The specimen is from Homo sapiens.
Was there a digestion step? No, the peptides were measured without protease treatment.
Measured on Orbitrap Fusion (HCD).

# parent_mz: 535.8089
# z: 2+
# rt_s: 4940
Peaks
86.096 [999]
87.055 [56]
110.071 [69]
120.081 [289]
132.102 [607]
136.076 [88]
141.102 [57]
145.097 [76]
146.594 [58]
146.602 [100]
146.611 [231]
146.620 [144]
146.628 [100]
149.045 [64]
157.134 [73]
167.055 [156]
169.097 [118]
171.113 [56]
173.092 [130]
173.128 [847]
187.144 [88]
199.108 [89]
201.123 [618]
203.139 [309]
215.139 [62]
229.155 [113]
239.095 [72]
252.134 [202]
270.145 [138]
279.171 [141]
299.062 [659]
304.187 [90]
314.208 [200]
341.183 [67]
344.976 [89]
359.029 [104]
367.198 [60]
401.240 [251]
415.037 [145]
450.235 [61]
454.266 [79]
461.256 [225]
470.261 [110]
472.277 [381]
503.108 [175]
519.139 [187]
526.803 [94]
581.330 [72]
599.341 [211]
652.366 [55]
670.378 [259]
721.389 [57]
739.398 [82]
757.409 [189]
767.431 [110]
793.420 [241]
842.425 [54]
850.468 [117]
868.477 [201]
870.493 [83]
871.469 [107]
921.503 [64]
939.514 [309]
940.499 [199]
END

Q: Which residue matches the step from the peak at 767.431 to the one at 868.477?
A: The residue matching the gap of 101.046 is threonine (T), residue mass 101.048.

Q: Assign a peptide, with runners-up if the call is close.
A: SLLSPTPATAL (confident)

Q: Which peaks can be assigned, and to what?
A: 86.096 [Imm-L/I]; 132.102 [y1+]; 141.102 [PA-CO internal]; 145.097 [AT-CO internal]; 169.097 [PA internal]; 171.113 [PT-CO internal]; 173.092 [AT internal]; 173.128 [a2+]; 199.108 [PT internal]; 201.123 [b2+]; 203.139 [y2+]; 252.134 [TPA-H2O internal]; 270.145 [TPA internal]; 304.187 [y3+]; 314.208 [b3+]; 341.183 [PATA internal]; 367.198 [PTPA internal]; 401.240 [b4+]; 454.266 [y5-H2O+]; 472.277 [y5+]; 526.803 [precursor-H2O++]; 581.330 [b6-H2O+]; 599.341 [b6+]; 652.366 [y7-H2O+]; 670.378 [y7+]; 739.398 [y8-H2O+]; 757.409 [y8+]; 767.431 [b8+]; 850.468 [b9-H2O+]; 868.477 [b9+]; 870.493 [y9+]; 921.503 [b10-H2O+]; 939.514 [b10+]

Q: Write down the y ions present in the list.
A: y1, y2, y3, y5, y7, y8 and y9.

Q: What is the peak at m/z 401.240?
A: The signal at m/z 401.240 is annotated b4+: the first 4 residues (SLLS), charge 1+.